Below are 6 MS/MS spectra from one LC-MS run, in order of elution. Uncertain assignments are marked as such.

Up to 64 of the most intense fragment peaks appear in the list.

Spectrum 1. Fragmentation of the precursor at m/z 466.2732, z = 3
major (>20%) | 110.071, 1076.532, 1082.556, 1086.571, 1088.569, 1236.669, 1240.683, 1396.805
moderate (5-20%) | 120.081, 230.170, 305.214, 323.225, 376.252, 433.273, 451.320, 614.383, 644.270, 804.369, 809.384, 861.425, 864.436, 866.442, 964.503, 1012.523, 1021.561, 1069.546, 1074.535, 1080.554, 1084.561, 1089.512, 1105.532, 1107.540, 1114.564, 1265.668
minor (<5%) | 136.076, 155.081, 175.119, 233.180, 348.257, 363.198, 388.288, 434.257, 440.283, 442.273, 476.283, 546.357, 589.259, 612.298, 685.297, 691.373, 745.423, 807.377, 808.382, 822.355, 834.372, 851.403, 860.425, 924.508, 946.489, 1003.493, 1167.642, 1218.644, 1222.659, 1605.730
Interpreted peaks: -
Putative peptide: unassigned

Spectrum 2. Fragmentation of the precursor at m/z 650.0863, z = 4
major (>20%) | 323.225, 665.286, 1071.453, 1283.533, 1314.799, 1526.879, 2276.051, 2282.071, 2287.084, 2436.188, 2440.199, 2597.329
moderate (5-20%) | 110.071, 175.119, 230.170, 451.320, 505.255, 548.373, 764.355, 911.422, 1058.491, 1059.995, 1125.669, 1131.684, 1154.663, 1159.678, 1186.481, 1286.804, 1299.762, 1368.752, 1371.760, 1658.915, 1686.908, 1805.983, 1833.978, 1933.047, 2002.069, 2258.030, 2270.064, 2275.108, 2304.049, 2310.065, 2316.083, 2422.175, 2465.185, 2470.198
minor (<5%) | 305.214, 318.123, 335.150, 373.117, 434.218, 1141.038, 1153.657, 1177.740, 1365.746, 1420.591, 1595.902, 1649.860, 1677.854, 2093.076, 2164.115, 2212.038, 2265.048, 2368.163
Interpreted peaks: -
Putative peptide: no confident match

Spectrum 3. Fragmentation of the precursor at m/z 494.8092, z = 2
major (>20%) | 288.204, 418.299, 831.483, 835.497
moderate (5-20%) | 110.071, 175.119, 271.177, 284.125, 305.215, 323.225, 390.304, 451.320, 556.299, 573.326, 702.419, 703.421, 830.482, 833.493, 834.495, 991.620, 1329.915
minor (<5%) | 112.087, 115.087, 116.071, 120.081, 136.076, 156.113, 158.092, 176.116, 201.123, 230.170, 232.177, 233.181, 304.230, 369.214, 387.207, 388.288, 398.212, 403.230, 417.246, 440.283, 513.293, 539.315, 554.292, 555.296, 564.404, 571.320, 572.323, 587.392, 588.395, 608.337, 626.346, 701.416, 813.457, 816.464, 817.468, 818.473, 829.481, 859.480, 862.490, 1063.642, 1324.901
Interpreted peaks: -
Putative peptide: not identified

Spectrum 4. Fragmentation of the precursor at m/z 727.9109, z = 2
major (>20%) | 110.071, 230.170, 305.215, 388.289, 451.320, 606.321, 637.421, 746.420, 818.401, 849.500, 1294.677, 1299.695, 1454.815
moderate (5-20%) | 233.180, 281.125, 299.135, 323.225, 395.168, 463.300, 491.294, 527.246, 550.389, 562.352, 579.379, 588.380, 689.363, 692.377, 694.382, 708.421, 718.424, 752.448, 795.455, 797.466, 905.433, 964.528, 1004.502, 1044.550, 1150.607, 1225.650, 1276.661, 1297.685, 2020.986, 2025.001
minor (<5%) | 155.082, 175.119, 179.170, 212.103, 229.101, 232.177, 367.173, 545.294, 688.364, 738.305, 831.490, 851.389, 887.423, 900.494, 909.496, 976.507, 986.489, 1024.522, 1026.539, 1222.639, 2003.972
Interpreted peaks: -
Putative peptide: none found

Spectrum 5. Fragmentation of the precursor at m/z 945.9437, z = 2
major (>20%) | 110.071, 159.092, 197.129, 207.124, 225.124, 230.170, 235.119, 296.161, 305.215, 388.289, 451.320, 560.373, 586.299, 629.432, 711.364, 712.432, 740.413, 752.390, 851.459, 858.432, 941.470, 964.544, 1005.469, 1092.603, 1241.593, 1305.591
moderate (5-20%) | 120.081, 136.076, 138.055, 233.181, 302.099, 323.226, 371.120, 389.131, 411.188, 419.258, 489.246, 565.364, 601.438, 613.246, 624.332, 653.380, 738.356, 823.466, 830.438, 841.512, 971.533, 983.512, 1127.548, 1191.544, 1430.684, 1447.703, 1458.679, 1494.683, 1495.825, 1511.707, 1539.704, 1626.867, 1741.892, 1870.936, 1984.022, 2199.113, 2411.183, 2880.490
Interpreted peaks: -
Putative peptide: unassigned

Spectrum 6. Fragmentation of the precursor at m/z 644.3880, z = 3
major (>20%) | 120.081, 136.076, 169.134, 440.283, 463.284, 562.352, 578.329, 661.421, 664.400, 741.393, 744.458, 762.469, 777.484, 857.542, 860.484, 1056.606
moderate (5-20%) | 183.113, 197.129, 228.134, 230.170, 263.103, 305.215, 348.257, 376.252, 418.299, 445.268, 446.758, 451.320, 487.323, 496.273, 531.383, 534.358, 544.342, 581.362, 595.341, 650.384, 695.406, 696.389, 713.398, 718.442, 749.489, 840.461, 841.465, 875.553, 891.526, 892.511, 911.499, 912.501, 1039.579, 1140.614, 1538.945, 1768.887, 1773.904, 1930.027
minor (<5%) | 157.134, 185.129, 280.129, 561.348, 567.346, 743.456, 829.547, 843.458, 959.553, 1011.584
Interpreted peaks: -
Putative peptide: no reliable match

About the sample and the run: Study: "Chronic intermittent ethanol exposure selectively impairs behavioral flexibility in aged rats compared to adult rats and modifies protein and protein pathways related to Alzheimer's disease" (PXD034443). Species sampled: Rattus norvegicus. Experimental condition: material: hippocampus; time: young adult (8 weeks old at start); tmt mix: ethanol gavage and water gavage rats; fraction: 2. Enzyme used for proteolysis: trypsin. MS used: Q Exactive HF.